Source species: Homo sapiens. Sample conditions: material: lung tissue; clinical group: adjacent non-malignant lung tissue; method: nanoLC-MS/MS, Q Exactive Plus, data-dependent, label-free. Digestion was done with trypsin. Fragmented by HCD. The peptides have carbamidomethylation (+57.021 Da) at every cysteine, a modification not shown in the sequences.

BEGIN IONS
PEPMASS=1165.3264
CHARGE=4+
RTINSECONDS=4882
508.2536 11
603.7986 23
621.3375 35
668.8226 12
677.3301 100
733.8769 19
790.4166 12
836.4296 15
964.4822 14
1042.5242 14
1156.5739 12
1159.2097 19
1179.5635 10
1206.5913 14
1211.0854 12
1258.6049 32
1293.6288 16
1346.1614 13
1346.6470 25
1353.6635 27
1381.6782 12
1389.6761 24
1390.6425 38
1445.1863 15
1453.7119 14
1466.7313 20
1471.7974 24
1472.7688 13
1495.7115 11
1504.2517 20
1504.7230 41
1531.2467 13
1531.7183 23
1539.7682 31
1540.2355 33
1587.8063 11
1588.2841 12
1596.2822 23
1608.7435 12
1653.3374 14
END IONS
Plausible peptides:
#1 HQELLSQQQNFILATQSAQAFLDQHGHNLTPEEQQMLQQK as its M+1 isotope: moderate, 80%
#2 HQELLSQQQNFILATQ[Deamidated]SAQAFLDQHGHNLTPEEQQMLQQK: very low, 5%
The extra dalton could be deamidation or an isotope peak.
From protein: Microtubule-actin cross-linking factor 1, isoforms 1/2/3/4/5 (MACF1, Q9UPN3)
Organism: Homo sapiens
Annotation (best match): 508.2536 is b4, 603.7986 is b10(2+), 621.3375 is b5, 668.8226 is b11-NH3(2+), 677.3301 is b11(2+), 733.8769 is b12(2+), 790.4166 is b13(2+), 836.4296 is b7, 964.4822 is b8, 1206.5913 is b10, 1211.0854 is y20(2+), 1258.6049 is y10, 1346.1614 is y23(2+), 1353.6635 is b11, 1389.6761 is y24(2+), 1445.1863 is y25-NH3(2+), 1453.7119 is y25(2+), 1466.7313 is b12, 1472.7688 is y12, 1495.7115 is y26-NH3(2+), 1531.2467 is y27-NH3(2+), 1539.7682 is y27(2+), 1596.2822 is y28(2+)